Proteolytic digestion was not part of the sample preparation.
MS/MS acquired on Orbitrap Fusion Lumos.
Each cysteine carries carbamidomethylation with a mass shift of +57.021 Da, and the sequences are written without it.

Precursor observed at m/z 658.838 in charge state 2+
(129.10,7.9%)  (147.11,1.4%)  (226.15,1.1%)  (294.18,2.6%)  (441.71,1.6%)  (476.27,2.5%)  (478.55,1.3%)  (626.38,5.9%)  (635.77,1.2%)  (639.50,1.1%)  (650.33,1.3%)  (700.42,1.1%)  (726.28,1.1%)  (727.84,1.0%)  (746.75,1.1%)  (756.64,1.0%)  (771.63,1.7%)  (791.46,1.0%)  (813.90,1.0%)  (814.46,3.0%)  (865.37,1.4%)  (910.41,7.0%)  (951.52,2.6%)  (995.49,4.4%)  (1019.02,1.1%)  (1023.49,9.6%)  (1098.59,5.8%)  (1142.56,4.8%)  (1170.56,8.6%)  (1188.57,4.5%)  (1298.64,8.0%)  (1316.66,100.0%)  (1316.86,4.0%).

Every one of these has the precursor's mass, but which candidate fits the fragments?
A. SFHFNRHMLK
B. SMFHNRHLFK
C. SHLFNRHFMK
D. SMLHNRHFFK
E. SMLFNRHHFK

Candidate B, SMFHNRHLFK. A count of matched b and y ions gives 2 for A, 10 for B, 2 for C, 5 for D and 5 for E.

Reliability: 0.99
Peak labels:
147.11	y1 +K
294.18	y2 +F
700.42	y5 +RHL
814.46	y6 +N
951.52	y7 +H
476.27	y7++
1098.59	y8 +F
910.41	b7
1023.49	b8 +L
1170.56	b9 +F
129.10	y1-H2O
995.49	a8
1142.56	a9
650.33	prec-NH3++
1316.66	prec